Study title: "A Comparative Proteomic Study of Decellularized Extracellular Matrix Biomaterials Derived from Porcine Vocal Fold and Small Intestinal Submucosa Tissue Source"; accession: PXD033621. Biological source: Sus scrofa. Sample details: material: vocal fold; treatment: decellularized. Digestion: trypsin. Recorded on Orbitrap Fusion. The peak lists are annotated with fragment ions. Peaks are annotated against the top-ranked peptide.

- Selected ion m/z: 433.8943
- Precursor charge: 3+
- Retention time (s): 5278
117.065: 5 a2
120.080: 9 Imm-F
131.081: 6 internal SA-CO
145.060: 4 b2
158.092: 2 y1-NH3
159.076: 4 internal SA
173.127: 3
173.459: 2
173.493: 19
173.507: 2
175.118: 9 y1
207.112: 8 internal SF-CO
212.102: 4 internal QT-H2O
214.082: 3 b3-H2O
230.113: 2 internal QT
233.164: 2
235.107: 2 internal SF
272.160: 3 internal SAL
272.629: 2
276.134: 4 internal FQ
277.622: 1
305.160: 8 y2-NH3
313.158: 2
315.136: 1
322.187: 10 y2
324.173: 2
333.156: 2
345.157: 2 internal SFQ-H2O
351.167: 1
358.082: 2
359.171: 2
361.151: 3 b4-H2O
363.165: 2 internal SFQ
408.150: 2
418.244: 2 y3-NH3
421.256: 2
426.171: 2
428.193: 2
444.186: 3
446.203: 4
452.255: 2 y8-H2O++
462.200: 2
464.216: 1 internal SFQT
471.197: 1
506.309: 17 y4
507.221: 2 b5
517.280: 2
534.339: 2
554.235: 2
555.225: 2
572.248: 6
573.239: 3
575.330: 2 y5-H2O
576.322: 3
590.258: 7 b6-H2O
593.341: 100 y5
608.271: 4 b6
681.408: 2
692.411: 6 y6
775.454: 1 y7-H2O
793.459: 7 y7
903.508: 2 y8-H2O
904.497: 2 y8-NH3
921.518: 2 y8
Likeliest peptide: GSSFQTVSALFR (confidence 99%)
Molecular formula: C58H90N16O18
Calculated mass: 1298.6619 Da
Mass error: -0.6 ppm
Matched intensity: 76%
Backbone bonds with an ion: 8 of 11
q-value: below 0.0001
Stretches of unproven order: G1-S2, S3-F4, A9-L10